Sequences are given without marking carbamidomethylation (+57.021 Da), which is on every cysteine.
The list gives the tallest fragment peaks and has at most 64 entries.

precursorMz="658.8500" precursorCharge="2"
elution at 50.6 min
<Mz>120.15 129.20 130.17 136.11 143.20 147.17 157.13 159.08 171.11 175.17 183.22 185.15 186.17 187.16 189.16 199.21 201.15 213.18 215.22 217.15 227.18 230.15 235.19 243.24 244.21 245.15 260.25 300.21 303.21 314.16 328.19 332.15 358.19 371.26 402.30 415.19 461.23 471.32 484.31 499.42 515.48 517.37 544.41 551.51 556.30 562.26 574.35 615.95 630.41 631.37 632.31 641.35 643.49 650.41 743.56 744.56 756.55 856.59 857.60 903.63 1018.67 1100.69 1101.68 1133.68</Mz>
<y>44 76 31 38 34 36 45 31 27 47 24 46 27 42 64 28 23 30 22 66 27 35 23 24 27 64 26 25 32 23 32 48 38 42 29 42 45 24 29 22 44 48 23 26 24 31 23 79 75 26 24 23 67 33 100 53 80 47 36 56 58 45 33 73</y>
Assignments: 147.17 is y1 +K | 260.25 is y2 +L | 517.37 is y4 +EQ | 630.41 is y5 +I | 743.56 is y6 +I | 856.59 is y7 +I | 1100.69 is y9 +DE | 217.15 is b2 +SE | 332.15 is b3 +D | 461.23 is b4 +E | 574.35 is b5 +I | 129.20 is y1-H2O | 243.24 is y2-NH3 | 499.42 is y4-H2O | 484.31 is y8-H2O(2+) | 199.21 is b2-H2O | 314.16 is b3-H2O | 556.30 is b5-H2O | 189.16 is a2 | 631.37 is y5 iso1 | 744.56 is y6 iso1 | 1101.68 is y9 iso1
Proposed peptide: SEDEIIIEQLK 99%
PTMs: none | Elemental formula: C57H97N13O22 | Theoretical neutral mass: 1315.6871 Da | Cleavages seen: 8 of 10 | Protein: Uncharacterized protein (A0A913WWD4) | Location: 3108-3118 | Species: Exaiptasia diaphana | Measured neutral mass: 1315.685 Da

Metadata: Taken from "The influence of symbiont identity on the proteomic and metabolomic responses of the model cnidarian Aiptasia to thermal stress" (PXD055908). The sample material stems from Exaiptasia diaphana. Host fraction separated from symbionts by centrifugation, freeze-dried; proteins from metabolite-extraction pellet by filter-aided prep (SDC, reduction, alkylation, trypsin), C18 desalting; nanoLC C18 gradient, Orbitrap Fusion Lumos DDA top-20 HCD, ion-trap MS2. Sample details: material: host tissue fraction (symbionts removed). The sample was digested using trypsin. These are HCD spectra acquired on Orbitrap Fusion Lumos. Fragment masses are of low resolution, good to about 0.5 m/z.